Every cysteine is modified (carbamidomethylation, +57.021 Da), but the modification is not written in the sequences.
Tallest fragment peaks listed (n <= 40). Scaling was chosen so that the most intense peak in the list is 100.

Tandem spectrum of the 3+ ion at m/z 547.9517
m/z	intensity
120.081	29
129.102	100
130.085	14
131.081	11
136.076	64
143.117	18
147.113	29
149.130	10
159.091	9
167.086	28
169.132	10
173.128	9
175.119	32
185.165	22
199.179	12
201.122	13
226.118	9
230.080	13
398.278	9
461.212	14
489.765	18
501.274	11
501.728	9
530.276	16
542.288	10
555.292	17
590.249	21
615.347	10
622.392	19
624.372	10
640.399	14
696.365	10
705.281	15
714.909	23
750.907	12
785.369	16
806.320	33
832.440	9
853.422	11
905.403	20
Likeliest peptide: ELKVGIPVTDEN(+0.98)GNR
Match confidence: low, 60%
Also possible: ELKVGIPVTDENGN(+0.98)R (very low, 35%)
Positional isomers that this scan does not fully resolve.
Protein match: Sideroflexin-1 (SFXN1, Q9H9B4) | Measured neutral mass: 1640.833 Da
Interpreted peaks (top candidate):
m/z 175.119: y1
m/z 398.278: LKVG internal
m/z 461.212: y4
m/z 501.728: y9++
m/z 542.288: p-NH3+++
m/z 590.249: y5
m/z 622.392: b6-H2O
m/z 640.399: b6
m/z 705.281: y6
m/z 806.320: y7
m/z 905.403: y8

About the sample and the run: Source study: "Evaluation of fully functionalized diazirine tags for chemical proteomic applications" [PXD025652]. The sample was obtained from Homo sapiens. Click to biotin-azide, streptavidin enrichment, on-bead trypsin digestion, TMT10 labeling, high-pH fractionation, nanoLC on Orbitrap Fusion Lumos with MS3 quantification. The protease here was trypsin. The peptide ions were fragmented by HCD; the mass spectrometer was Orbitrap Fusion Lumos.